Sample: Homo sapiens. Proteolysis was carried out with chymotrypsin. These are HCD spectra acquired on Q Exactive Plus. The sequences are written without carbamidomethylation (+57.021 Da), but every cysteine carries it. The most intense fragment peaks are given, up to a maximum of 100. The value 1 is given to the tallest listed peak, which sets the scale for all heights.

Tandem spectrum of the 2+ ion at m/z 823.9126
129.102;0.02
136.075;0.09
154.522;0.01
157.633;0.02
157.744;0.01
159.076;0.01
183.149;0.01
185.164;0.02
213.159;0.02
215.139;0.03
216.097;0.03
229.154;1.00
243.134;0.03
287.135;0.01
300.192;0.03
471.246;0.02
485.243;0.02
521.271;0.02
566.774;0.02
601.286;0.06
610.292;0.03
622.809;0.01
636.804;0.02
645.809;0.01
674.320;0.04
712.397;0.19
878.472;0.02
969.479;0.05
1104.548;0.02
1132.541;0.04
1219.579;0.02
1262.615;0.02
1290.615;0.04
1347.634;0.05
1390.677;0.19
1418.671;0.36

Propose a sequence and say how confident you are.
1) VIVREDPCYSAGAPL (prob. 0.99)

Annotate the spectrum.
y2 = 229.15, b13 = 1418.67, a13 = 1390.68, b6 = 712.40, imm(Y) = 136.08, b10-H2O^2+ = 601.29, b8 = 969.48, b12 = 1347.63, b9 = 1132.54, b12^2+ = 674.32, b11 = 1290.62, b10^2+ = 610.29, y3 = 300.19, internal-SAG = 216.10, b9^2+ = 566.77, b11-H2O^2+ = 636.80, b10 = 1219.58, a2 = 185.16, b8^2+ = 485.24, a9 = 1104.55, b2 = 213.16, a11 = 1262.62, internal-SA = 159.08, internal-SAGA = 287.14, b11^2+ = 645.81

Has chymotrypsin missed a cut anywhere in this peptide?
1 skipped, after Y9.

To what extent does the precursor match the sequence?
The computed m/z is 823.9140; the error is therefore -1.7 ppm.

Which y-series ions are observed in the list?
y2 and y3.